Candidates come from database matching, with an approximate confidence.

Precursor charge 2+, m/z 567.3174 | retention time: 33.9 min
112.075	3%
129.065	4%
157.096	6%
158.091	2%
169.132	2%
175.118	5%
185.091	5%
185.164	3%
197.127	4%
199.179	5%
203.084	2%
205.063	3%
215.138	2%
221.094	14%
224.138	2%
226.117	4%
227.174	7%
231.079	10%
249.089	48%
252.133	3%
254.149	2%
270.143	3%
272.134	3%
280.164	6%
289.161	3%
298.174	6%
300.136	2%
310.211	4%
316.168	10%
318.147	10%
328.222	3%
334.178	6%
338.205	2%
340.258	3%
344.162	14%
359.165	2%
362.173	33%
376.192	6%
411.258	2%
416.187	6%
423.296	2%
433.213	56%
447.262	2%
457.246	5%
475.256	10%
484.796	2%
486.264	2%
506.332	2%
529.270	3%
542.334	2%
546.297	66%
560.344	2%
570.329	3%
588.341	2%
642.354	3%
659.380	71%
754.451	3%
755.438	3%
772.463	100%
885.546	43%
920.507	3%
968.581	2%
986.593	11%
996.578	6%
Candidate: M(ox)TILLLGSGGR
Probability: 99%
Chemical formula: C48H88N14O15S; Monoisotopic mass: 1132.6274 Da; Mass error: -6.3 ppm; Intensity explained: 87%; Cleavages seen: 9 of 10; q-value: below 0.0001; Source protein: Phosphoribosylamine--glycine ligase (purD, A5FL49); Location: 1-11
Fragment ions: [(158.091, "y1-NH3"), (175.118, "y1"), (185.091, "b2-CH4SO"), (197.127, "int(TI-H2O)"), (199.179, "int(IL-CO)"), (215.138, "int(TI)"), (221.094, "a2"), (227.174, "int(IL)"), (231.079, "b2-H2O"), (249.089, "b2"), (272.134, "y3-NH3"), (289.161, "y3"), (298.174, "b3-CH4SO"), (310.211, "int(TIL-H2O)"), (328.222, "int(TIL)"), (334.178, "a3"), (340.258, "int(ILL)"), (344.162, "b3-H2O"), (359.165, "y4-NH3"), (362.173, "b3"), (376.192, "y4"), (411.258, "b4-CH4SO"), (416.187, "y5-NH3"), (433.213, "y5"), (447.262, "a4"), (457.246, "b4-H2O"), (475.256, "b4"), (484.796, "y10-H2O(2+)"), (529.270, "y6-NH3"), (546.297, "y6"), (560.344, "a5"), (570.329, "b5-H2O"), (588.341, "b5"), (642.354, "y7-NH3"), (659.380, "y7"), (754.451, "y8-H2O"), (755.438, "y8-NH3"), (772.463, "y8"), (885.546, "y9"), (968.581, "y10-H2O"), (986.593, "y10")]

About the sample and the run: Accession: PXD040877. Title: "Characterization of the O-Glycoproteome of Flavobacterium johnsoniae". Source organism: Flavobacterium johnsoniae UW101. The sample: strain: UW101; material: soluble fraction; extract: SDS-PAGE gel bands, trypsin digest. Cleaved with trypsin. The mass spectrometer was Orbitrap Fusion Lumos.